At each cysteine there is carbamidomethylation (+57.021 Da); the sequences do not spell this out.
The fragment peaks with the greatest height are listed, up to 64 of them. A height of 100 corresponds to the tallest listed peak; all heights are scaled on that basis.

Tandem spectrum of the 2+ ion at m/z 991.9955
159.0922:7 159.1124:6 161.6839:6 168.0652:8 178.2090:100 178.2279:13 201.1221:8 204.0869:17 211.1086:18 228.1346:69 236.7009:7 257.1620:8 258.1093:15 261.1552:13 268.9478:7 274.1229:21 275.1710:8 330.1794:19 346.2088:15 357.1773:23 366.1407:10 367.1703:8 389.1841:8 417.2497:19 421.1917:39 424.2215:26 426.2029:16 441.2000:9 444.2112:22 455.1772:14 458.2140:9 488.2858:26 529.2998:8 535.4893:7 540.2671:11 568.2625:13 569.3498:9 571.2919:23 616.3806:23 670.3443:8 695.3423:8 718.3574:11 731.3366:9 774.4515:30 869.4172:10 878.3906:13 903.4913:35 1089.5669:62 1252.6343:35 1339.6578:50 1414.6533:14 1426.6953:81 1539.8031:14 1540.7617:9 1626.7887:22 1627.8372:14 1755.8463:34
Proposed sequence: VQESLSSYWESAKAAAQK
Probability correct: 99%
Modifications: none
Molecular formula: C87H135N23O30
Theoretical neutral mass: 1981.9745 Da
Mass error: +1.0 ppm
Matched intensity: 58%
Bond coverage: 14 of 17
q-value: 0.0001
Ions assigned: 275.1710 (y2), 346.2088 (y3), 417.2497 (y4), 488.2858 (y5), 616.3806 (y6), 774.4515 (y8), 903.4913 (y9), 1089.5669 (y10), 1252.6343 (y11), 1339.6578 (y12), 670.3443 (y12^2+), 1426.6953 (y13), 1539.8031 (y14), 1626.7887 (y15), 1755.8463 (y16), 228.1346 (b2), 357.1773 (b3), 444.2112 (b4), 257.1620 (y2-H2O), 869.4172 (y16-H2O^2+), 211.1086 (b2-NH3), 426.2029 (b4-H2O), 540.2671 (b5-NH3), 201.1221 (internal SL), 258.1093 (internal QE), 159.0922 (immonium W)

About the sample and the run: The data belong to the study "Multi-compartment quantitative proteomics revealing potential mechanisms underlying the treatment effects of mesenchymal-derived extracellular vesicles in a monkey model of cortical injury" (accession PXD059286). This sample is of Macaca mulatta origin. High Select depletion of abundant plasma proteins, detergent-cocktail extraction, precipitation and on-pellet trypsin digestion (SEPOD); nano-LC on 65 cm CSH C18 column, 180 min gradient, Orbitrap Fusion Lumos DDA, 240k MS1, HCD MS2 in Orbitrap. Conditions of this sample: material: depleted plasma; health: cortical injury of primary motor cortex; time: 14 days after injury (before second infusion). The proteins had been digested by trypsin. MS2 spectra: HCD, acquired on Orbitrap Fusion Lumos.